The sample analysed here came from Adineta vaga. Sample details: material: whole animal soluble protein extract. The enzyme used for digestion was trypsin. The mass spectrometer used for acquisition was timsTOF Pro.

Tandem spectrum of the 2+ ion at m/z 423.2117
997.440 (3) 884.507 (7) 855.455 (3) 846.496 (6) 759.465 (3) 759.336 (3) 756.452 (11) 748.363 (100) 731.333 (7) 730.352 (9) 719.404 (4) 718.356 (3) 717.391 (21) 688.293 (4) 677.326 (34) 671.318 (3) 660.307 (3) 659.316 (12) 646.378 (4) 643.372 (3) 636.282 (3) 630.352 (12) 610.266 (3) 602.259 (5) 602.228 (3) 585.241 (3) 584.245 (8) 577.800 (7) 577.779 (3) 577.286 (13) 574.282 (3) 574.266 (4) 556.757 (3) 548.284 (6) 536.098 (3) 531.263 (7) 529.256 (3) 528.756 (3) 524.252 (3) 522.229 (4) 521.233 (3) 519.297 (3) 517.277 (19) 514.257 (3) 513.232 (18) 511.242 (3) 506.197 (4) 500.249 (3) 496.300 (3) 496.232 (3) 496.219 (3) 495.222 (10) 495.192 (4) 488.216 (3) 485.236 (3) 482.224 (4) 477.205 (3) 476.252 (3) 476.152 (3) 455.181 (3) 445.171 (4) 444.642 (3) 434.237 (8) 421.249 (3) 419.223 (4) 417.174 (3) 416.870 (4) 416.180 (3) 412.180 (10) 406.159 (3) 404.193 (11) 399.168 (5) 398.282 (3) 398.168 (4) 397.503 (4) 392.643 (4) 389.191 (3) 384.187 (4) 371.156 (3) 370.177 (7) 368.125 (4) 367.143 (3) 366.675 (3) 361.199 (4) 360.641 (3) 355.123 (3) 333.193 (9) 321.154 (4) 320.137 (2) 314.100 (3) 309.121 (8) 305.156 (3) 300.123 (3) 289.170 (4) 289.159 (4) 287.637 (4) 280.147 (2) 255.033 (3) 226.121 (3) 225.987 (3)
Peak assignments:
ion	m/z
y2	333.193
y3	434.237
y4	548.284
y5	677.326
y6	748.363
b4	412.180
b5	513.232
y4-17	531.263
y5-18	659.316
y5-17	660.307
y6-18	730.352
y6-17	731.333
b5-18	495.222
a4	384.187
a5	485.236
int. AENT	416.180
Plausible peptides: {"PAENTWK": "almost certain"}
Elemental formula: C38H56N10O12
Monoisotopic mass: 844.4079 Da
Intensity explained: 40%
Observed mass: 844.409 Da
Specificity: one end was not made by the enzyme
Order taken from the database: W6-K7